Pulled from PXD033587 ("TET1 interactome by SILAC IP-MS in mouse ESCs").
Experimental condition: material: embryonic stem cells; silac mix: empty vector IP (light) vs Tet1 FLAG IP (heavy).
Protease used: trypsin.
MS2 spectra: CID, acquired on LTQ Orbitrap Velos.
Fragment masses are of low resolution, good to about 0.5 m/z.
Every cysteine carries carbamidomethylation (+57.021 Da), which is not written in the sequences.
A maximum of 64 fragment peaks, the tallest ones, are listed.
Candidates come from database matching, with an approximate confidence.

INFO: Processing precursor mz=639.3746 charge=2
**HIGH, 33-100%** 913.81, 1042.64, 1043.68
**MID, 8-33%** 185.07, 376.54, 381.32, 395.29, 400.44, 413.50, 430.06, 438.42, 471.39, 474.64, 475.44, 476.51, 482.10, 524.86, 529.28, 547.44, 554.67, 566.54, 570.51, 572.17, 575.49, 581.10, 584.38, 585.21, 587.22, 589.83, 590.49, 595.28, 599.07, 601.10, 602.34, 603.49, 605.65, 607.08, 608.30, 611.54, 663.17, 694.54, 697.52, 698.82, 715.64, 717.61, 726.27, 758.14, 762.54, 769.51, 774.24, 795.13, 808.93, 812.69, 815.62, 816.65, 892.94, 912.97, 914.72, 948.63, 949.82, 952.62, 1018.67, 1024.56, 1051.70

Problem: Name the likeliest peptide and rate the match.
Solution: VK[Label:13C(6)15N(2)]ETDILASASK[Label:13C(6)15N(2)]
Confidence in the match: 0.99

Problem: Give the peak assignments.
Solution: 400.44: y4+, 471.39: y5+, 584.38: y6+, 697.52: y7+, 812.69: y8+, 913.81: y9+, 1042.64: y10+, 589.83: y11++, 694.54: b6+, 948.63: b9-NH3+, 1018.67: b10-H2O+, 438.42: a4+, 585.21: y6+ isotope, 914.72: y9+ isotope, 1043.68: y10+ isotope

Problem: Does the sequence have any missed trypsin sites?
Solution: The peptide contains none.

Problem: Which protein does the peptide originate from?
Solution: Telomere-associated protein RIF1 (Rif1, Q6PR54), residues 1991 to 2002.

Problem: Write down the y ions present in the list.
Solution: y4, y5, y6, y7, y8, y9, y10 and y11.